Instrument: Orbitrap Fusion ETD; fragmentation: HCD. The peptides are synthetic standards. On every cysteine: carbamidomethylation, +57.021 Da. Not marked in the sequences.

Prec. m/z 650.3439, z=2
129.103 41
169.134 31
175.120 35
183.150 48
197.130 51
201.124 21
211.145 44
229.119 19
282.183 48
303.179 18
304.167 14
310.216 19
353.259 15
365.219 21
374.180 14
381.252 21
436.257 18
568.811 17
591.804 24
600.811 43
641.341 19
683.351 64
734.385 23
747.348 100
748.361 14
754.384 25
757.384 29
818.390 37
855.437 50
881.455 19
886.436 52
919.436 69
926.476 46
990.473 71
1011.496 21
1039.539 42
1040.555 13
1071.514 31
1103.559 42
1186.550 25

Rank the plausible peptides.
VPLATAPM(+15.99)AEQR - very strong

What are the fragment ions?
a2 169.13
y1 175.12
int(PL-CO) 183.15
b2 197.13
int(PL) 211.15
int(PLA) 282.18
y2 303.18
b3 310.22
a4 353.26
y6^2+ 374.18
b4 381.25
y11-CH4SO^2+ 568.81
y11-H2O^2+ 591.80
y11^2+ 600.81
prec-H2O^2+ 641.34
y6-CH4SO 683.35
y6 747.35
y6 isotope 748.36
y7-CH4SO 754.38
y7 818.39
y8-CH4SO 855.44
y8 919.44
y9-CH4SO 926.48
y9 990.47
y10 1103.56

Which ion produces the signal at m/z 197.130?
The m/z 197.130 peak is b2, meaning the first 2 residues (VP), charge 1+.

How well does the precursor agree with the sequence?
By calculation the m/z is 650.3399, which means an error of +6.1 ppm.

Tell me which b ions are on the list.
b2, b3 and b4.

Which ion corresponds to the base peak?
The peak at m/z 747.348 is y6: the last 6 residues (PMAEQR), charge 1+.